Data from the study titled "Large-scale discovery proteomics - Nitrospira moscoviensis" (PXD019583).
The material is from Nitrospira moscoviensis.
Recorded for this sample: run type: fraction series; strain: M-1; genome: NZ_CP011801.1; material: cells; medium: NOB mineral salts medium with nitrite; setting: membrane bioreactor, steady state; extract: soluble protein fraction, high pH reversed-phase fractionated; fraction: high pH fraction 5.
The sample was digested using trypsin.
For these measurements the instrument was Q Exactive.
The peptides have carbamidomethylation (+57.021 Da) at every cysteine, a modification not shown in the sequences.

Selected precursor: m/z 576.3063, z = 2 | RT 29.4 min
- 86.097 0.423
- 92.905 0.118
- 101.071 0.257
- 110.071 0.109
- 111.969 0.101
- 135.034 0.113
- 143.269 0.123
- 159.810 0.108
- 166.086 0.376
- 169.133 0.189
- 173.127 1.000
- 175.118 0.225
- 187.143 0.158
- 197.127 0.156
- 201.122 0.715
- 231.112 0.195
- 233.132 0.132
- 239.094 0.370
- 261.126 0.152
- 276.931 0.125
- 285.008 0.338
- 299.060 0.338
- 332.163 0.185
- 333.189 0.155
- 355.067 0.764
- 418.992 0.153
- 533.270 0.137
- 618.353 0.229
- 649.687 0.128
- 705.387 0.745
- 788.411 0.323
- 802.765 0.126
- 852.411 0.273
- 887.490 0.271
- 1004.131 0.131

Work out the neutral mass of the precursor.
Using (m/z − 1.00728) × 2, the mass is 1150.598 Da.

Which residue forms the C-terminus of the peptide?
It is arginine (R).

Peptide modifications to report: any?
Yes, the peptide carries oxidation on M4.

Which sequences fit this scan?
SIVM[Oxidation]SGATTIR (0.99)

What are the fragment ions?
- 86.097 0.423 L/I immonium
- 92.905 0.118 n/a
- 101.071 0.257 n/a
- 110.071 0.109 n/a
- 111.969 0.101 n/a
- 135.034 0.113 n/a
- 143.269 0.123 n/a
- 159.810 0.108 n/a
- 166.086 0.376 n/a
- 169.133 0.189 n/a
- 173.127 1.000 a2
- 175.118 0.225 y1
- 187.143 0.158 n/a
- 197.127 0.156 n/a
- 201.122 0.715 b2
- 231.112 0.195 n/a
- 233.132 0.132 n/a
- 239.094 0.370 n/a
- 261.126 0.152 n/a
- 276.931 0.125 n/a
- 285.008 0.338 n/a
- 299.060 0.338 n/a
- 332.163 0.185 n/a
- 333.189 0.155 n/a
- 355.067 0.764 n/a
- 418.992 0.153 n/a
- 533.270 0.137 n/a
- 618.353 0.229 y6
- 649.687 0.128 n/a
- 705.387 0.745 y7
- 788.411 0.323 n/a
- 802.765 0.126 n/a
- 852.411 0.273 y8
- 887.490 0.271 y9-CH4SO
- 1004.131 0.131 n/a

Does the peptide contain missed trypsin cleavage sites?
No, none.

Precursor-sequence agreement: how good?
The deviation from the calculated m/z of 576.3081 is -3.1 ppm.

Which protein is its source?
lipopolysaccharide heptosyltransferase II (gmhB, A0A0K2GGF9), residues 263 to 273.

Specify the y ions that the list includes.
y1, y6, y7 and y8.